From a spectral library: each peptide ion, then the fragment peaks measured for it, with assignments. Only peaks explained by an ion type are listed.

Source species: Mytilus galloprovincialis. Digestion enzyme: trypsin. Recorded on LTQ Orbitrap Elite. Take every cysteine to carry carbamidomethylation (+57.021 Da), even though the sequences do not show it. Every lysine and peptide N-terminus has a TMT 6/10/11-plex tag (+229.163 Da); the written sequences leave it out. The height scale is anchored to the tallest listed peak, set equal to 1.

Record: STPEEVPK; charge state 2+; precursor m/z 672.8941
230.17 [0.616] [intact tag] 289.21 [0.109] [a1]
317.20 [0.376] [b1] 356.15 [0.177] [internal-PEE]
376.28 [0.122] [y1] 390.26 [0.213] [a2]
400.24 [0.040] [b2-H2O] 418.25 [0.203] [b2]
455.21 [0.039] [internal-PEEV] 457.19 [0.043] [internal-TPEE]
473.33 [1.000] [y2] 572.40 [0.080] [y3]
616.35 [0.077] [a4] 644.35 [0.129] [b4]
701.44 [0.045] [y4] 745.39 [0.219] [a5]
773.39 [0.563] [b5] 844.46 [0.109] [a6]
872.45 [0.180] [b6] 927.53 [0.158] [y6]
Probability: 0.99

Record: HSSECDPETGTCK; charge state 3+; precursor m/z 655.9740
133.04 [0.204] [Imm-C(cam)] 199.11 [0.166] [internal-PE-CO]
213.09 [0.072] [internal-DP] 227.10 [0.260] [internal-PE]
230.17 [0.643] [intact tag] 276.07 [0.054] [internal-CD]
339.23 [0.105] [a1] 367.23 [0.248] [b1]
376.27 [0.309] [y1] 454.26 [0.191] [b2]
523.28 [0.057] [b3-H2O] 536.31 [0.414] [y2]
541.29 [0.138] [b3] 637.35 [0.180] [y3]
642.34 [0.133] [a4] 652.33 [0.062] [b4-H2O]
670.33 [0.293] [b4] 694.38 [0.444] [y4]
795.42 [0.474] [y5] 802.37 [0.150] [a5]
830.37 [0.062] [b5] 906.46 [0.076] [y6-H2O]
924.47 [0.108] [y6] 945.39 [1.000] [b6]
1021.52 [0.083] [y7]
Probability: 0.99